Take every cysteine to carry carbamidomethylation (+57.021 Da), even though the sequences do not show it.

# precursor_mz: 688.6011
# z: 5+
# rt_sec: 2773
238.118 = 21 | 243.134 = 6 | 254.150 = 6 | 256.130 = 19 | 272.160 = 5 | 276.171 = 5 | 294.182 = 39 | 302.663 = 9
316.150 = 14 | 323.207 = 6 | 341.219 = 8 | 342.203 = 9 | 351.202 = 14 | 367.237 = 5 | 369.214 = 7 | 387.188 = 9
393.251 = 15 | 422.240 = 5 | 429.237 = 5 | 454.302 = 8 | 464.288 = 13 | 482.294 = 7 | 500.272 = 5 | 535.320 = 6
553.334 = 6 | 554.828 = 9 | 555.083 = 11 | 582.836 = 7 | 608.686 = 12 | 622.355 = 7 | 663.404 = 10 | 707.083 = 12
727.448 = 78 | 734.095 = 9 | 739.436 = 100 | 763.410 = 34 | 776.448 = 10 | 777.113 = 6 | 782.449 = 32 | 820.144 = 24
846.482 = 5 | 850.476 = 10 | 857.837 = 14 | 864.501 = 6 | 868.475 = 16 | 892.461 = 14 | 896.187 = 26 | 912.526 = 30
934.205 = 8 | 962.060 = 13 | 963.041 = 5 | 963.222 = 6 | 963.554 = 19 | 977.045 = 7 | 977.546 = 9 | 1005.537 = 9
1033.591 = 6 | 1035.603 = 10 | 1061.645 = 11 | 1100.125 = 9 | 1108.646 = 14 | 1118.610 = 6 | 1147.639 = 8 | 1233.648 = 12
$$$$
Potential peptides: {"GPTLLASIDLIEPPTRPVDKPLRLPLQDVFK": "99%"}
Mods: none | Explained intensity: 69% | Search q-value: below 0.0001 | Precursor neutral mass: 3437.969 Da | Stretches of unproven order: G1-T3, S7-I8, P14-D19, P21-L24, P25-D28, F30-K31
Ion assignments: 739.436: y19^3 | 727.448: y12^2 | 294.182: y2 | 782.449: y20^3 | 896.187: y23^3 | 820.144: y21^3 | 238.118: b3-18 | 256.130: b3 | 963.554: b10-18 | 868.475: b9 | 393.251: y3 | 1108.646: y19^2 | 857.837: y22^3 | 316.150: SID internal | 351.202: b4-18 | 464.288: b5-18 | 707.083: y18^3 | 776.448: y13-17^2 | 663.404: y11^2 | 850.476: b9-18 | 1100.125: y19-17^2 | 387.188: ASID internal | 342.203: IDL internal | 341.219: a4 | 454.302: a5 | 622.355: b7-18 | 369.214: b4 | 482.294: b5 | 254.150: LAS-18 internal | 535.320: b6-18 | 553.334: b6 | 243.134: IE internal | 429.237: SIDL internal | 846.482: y7 | 276.171: y2-18 | 272.160: LAS internal

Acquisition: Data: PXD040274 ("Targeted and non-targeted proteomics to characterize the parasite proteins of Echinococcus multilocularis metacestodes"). The sample under study is from Echinococcus multilocularis. Digestion enzyme: trypsin. Fragmented using HCD.